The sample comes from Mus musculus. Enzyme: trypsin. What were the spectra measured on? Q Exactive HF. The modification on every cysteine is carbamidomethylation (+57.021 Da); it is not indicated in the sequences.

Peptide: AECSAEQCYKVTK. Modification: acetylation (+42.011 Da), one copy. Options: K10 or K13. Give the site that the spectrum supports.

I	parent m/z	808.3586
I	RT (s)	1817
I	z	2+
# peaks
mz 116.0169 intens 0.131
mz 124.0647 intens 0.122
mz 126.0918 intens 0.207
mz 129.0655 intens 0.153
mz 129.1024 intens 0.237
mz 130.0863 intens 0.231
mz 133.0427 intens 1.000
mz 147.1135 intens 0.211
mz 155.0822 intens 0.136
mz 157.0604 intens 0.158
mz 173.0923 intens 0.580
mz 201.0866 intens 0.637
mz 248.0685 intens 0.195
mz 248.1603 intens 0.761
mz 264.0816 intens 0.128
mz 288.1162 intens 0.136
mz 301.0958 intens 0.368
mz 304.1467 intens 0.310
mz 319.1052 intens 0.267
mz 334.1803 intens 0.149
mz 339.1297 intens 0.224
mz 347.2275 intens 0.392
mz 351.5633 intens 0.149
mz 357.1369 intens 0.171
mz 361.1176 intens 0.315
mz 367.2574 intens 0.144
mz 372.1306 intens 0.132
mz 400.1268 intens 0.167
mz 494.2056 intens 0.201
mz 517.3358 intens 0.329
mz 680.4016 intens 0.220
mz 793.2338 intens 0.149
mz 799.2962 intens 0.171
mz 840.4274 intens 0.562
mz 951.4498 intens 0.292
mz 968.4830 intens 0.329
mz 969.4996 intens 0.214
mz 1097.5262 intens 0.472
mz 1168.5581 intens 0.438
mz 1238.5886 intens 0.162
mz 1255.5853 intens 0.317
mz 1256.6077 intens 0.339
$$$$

The observation of y1 at 147.1135, y2 at 248.1603 and y3 at 347.2275 is consistent with K10 and inconsistent with K13. The modification is assigned to K10: AECSAEQCYK[Acetyl]VTK.

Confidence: 99%
Peak annotations:
126.0918 K(ac)-NH3 immonium
129.1024 y1-H2O
130.0863 y1-NH3
133.0427 C(cam) immonium
147.1135 y1
173.0923 a2
201.0866 b2
248.0685 CS internal
248.1603 y2
288.1162 SAE internal
301.0958 CSA-H2O internal
319.1052 CSA internal
347.2275 y3
361.1176 b3
494.2056 CYK[Acetyl] internal
517.3358 y4
680.4016 y5
840.4274 y6
951.4498 y7-NH3
968.4830 y7
1097.5262 y8
1168.5581 y9
1238.5886 y10-NH3
1255.5853 y10